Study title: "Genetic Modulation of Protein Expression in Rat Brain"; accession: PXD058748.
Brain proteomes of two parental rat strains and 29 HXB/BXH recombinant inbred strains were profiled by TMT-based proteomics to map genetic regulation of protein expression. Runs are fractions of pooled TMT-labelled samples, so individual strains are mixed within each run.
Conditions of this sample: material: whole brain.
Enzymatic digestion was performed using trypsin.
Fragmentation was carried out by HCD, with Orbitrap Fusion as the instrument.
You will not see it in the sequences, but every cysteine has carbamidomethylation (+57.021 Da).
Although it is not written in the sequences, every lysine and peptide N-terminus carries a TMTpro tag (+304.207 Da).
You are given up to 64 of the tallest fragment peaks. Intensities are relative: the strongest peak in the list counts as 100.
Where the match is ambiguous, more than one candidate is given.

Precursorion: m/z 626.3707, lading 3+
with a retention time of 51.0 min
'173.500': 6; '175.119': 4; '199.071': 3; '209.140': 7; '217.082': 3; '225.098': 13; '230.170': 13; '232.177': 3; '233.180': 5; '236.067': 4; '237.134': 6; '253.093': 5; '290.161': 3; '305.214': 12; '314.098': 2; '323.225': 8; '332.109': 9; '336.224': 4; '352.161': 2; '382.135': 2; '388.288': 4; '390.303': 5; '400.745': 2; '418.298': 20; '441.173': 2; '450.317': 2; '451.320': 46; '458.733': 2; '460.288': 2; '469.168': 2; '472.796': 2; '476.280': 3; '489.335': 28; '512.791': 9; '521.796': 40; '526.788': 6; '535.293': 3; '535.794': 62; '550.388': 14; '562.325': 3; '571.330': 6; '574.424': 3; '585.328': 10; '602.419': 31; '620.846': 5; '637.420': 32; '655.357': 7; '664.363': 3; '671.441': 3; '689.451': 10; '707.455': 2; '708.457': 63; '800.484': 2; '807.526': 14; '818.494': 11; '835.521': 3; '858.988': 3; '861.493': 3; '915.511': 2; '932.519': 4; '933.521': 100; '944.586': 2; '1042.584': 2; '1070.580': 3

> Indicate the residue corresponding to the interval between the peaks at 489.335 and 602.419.
Spacing 113.084 -> leucine or isoleucine (L/I), residue mass 113.084.

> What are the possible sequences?
- LAISEDHVASVK (confident)

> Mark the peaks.
y1	451.320
y2	550.388
y3	637.420
y4	708.457
y5	807.526
y6	944.586
y6^2+	472.796
b1	418.298
b2	489.335
b3	602.419
b4	689.451
b5	818.494
b6	933.521
b7	1070.580
b7^2+	535.794
b8^2+	585.328
b9^2+	620.846
b10^2+	664.363
y7-NH3	1042.584
y7-NH3^2+	521.796
b4-H2O	671.441
b5-H2O	800.484
b6-H2O	915.511
b7-H2O^2+	526.788
b10-H2O^2+	655.357
a1	390.303
a3	574.424
int. SE-H2O	199.071
int. HV-CO	209.140
int. SE	217.082
int. DH-CO	225.098
int. HV	237.134
int. DH	253.093
int. SED-H2O	314.098
int. SED	332.109
int. DHV	352.161
int. EDH	382.135
int. SEDH	469.168
cleaved tag	305.214